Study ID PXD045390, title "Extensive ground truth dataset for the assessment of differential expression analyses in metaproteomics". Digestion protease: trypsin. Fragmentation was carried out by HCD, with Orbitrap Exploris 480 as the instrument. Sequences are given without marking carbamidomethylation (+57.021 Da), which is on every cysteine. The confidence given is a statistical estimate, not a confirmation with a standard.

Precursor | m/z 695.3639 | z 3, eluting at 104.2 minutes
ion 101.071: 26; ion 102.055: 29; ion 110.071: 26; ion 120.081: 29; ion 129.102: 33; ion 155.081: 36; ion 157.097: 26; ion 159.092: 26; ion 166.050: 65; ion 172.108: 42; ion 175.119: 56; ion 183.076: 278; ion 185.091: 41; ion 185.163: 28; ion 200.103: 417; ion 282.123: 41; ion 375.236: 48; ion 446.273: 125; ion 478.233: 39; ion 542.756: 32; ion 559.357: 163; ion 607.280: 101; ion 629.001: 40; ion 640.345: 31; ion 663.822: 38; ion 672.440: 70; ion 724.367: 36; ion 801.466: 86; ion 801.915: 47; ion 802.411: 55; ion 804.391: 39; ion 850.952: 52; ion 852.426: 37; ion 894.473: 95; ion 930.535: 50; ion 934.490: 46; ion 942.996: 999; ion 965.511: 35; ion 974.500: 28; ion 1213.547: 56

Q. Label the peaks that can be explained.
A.
mz,ion
175.12,y1
375.24,y3
446.27,y4
559.36,y5
672.44,y6
850.95,y15^2
894.47,y16^2
943.00,y17^2
629.00,y17^3
200.10,b2
934.49,y17-NH3^2
183.08,b2-NH3
172.11,a2
157.10,int(PS-CO)
185.09,int(PS)
640.35,int(PSVARE)
101.07,Q immonium
102.06,E immonium

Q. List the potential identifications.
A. AQPSVAREPSMEEILASIR
Confidence in the match: 0.99